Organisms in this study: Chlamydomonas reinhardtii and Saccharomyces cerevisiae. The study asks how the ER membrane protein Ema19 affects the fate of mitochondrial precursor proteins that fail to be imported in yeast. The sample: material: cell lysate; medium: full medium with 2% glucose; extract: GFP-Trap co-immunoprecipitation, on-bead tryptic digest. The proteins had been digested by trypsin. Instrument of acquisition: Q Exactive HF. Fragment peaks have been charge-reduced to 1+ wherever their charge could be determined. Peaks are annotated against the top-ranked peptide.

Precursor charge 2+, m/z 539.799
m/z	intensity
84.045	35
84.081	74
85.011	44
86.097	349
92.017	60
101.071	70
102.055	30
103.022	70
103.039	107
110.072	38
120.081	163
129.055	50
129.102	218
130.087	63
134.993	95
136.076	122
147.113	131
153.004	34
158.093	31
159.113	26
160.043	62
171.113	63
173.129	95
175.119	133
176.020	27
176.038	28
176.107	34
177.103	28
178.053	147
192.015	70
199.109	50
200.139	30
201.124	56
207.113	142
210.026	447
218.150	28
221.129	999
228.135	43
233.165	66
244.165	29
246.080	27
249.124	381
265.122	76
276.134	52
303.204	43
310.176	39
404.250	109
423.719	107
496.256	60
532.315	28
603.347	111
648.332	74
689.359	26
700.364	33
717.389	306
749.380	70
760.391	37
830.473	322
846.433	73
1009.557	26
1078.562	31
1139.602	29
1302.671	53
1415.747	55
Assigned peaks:
84.045: immonium Q-NH3
84.081: immonium K-NH3
86.097: immonium L/I
101.071: immonium Q
120.081: immonium F
129.102: y1-H2O
130.087: y1-NH3
147.113: y1
200.139: internal-IN-CO
221.129: a2
228.135: internal-IN
249.124: b2
303.204: y3
404.250: y4
603.347: y6
700.364: y7-NH3
717.389: y7
830.473: y8
Possible peptides:
  TFINAQTGVK (99%)
Modifications: none; Calculated monoisotopic mass: 1077.5819 Da; Share of listed intensity explained: 53%; Bond coverage: 6 of 9; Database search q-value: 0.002; Termini: one end was not made by the enzyme; Residues the ladder does not order: T1-F2, A5-Q6, G8-V9